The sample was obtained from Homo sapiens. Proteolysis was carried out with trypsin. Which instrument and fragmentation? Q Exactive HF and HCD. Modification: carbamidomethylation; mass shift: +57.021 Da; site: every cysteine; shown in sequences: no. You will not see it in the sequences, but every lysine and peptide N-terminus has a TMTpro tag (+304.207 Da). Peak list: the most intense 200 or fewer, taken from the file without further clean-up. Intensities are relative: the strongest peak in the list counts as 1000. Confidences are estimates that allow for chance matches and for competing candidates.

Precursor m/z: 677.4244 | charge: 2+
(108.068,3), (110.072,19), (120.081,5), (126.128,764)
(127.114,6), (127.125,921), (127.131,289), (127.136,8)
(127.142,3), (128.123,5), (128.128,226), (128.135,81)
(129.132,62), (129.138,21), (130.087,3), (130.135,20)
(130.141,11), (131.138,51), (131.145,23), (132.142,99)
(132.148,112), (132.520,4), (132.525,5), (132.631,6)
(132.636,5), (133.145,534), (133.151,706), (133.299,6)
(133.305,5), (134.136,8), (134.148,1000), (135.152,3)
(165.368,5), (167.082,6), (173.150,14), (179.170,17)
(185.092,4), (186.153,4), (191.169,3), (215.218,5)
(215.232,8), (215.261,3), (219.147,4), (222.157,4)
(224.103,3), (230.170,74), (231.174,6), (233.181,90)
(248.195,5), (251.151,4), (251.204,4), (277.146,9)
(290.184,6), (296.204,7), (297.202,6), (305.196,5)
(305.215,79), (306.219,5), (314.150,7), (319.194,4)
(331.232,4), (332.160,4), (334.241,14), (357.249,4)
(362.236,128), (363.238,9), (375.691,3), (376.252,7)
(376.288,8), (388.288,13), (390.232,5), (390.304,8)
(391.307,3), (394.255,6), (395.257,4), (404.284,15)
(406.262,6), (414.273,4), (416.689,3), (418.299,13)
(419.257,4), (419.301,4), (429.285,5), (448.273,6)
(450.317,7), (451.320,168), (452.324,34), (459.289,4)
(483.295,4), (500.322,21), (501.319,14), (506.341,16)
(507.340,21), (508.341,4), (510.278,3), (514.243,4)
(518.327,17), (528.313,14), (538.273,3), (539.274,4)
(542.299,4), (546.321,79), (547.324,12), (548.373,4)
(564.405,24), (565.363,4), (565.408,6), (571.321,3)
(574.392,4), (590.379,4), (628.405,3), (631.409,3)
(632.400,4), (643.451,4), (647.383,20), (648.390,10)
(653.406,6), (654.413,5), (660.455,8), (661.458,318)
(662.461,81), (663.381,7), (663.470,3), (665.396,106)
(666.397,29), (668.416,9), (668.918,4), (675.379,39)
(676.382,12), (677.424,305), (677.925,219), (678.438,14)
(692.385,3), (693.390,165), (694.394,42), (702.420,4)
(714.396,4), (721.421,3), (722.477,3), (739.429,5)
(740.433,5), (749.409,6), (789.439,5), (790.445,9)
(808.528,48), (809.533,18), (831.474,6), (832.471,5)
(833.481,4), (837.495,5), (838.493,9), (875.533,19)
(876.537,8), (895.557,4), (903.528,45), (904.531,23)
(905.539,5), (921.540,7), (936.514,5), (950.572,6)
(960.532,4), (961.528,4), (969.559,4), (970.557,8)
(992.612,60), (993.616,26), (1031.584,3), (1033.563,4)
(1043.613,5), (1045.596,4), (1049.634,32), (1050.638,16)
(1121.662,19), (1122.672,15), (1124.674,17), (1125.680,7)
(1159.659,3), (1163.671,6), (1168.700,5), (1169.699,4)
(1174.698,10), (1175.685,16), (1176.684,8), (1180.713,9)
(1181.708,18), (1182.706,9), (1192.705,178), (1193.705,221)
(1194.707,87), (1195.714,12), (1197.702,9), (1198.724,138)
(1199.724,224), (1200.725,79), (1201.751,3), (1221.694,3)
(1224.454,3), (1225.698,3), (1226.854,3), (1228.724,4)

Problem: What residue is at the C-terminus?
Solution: K (lysine).

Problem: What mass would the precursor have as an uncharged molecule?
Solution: Result 1352.834 Da; calc: (m/z − 1.00728) × 2.

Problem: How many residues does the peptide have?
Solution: Peptide length = 7 residues.

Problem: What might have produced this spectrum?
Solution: GPSFPLK (confident)

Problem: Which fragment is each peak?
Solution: 134.148 -> reporter, 127.125 -> reporter, 126.128 -> reporter, 133.151 -> reporter, 133.145 -> reporter, 661.458 -> y(3), 677.424 -> precursor^2, 127.131 -> reporter, 128.128 -> reporter, 677.925 -> precursor^2 13C, 451.320 -> y(1), 693.390 -> b(4), 362.236 -> b(1), 132.148 -> reporter, 665.396 -> a(4), 132.142 -> reporter, 128.135 -> reporter, 662.461 -> y(3) 13C, 305.215 -> intact tag, 546.321 -> b(3), 129.132 -> reporter, 992.612 -> y(6), 131.138 -> reporter, 808.528 -> y(4), 903.528 -> b(6), 694.394 -> b(4) 13C, 675.379 -> b(4)-18, 452.324 -> y(1) 13C, 666.397 -> a(4) 13C, 993.616 -> y(6) 13C, 564.405 -> y(2), 904.531 -> b(6) 13C, 131.145 -> reporter, 129.138 -> reporter, 130.135 -> reporter, 875.533 -> a(6), 809.533 -> y(4) 13C, 518.327 -> a(3), 528.313 -> b(3)-18, 334.241 -> a(1), 547.324 -> b(3) 13C, 676.382 -> b(4)-18 13C, 130.141 -> reporter, 790.445 -> b(5), 668.416 -> precursor-18^2, 363.238 -> b(1) 13C, 127.136 -> reporter, 876.537 -> a(6) 13C, 314.150 -> internal PSF-18, 565.408 -> y(2) 13C, 905.539 -> b(6) 13C2, 306.219 -> intact tag 13C, 120.081 -> imm. F, 128.123 -> reporter, 332.160 -> internal PSF, 668.918 -> precursor-18^2 13C, 459.289 -> b(2), 643.451 -> y(3)-18, 895.557 -> y(5), 542.299 -> internal PSFPL, 135.152 -> reporter, 663.470 -> y(3) 13C2

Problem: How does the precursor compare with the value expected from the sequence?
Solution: Error +2.2 ppm vs. calculated m/z 677.4229.

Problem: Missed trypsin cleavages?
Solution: Missed cleavages: none.

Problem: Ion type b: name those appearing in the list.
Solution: b1, b2, b3, b4, b5 and b6.

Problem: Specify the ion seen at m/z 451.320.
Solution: m/z: 451.320 | Ion: y(1) | Description: the last residue (K), charge 1+